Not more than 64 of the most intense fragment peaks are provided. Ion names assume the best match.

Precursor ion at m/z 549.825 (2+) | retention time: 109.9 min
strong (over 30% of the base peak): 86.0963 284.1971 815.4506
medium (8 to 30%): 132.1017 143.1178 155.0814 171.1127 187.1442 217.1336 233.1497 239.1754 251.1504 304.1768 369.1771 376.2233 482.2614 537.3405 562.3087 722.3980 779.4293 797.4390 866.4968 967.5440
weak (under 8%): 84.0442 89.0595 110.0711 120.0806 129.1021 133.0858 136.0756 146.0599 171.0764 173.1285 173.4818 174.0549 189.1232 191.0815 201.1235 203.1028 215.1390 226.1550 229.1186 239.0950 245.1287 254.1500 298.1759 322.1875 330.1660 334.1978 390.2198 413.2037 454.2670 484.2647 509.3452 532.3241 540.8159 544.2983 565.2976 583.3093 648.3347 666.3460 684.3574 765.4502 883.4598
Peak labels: 86.10 immonium L/I, 815.45 y8, 284.20 b3, 537.34 b6, 369.18 internal-PGVD, 132.10 y1, 233.15 y2, 143.12 a2, 171.11 b2, 562.31 y5, 155.08 internal-PG, 797.44 y8-H2O, 482.26 internal-PGVDL, 866.50 b9, 967.54 b10, 201.12 internal-DL-CO, 254.15 internal-PGV, 583.31 internal-PGVDLT, 215.14 y2-H2O, 229.12 internal-DL, 203.10 internal-TT, 765.45 b8, 509.35 a6, 540.82 parent-H2O++, 334.20 y3, 544.30 y5-H2O, 330.17 internal-DLT
Sequences that fit:
1. GLLPGVDLTTL	confident
PTMs: none; Molecular formula: C50H87N11O16; Theoretical neutral mass: 1097.6332 Da; Explained intensity: 67%; Bonds covered: 6 of 10; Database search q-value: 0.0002

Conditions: Taxonomy: Homo sapiens. Experimental condition: run type: fraction series; strain: SK-N-MC expressing HLA-A*02:01; material: cells; health: Ewing sarcoma; treatment: interferon gamma; dose: 100 IU/mL; time: 24 h; extract: HLA class I peptides (bb7.2 immunoprecipitation); fraction: 6. No enzymatic digestion preceded the measurement of these peptides. Precursors were fragmented using HCD; instrument: Orbitrap Fusion.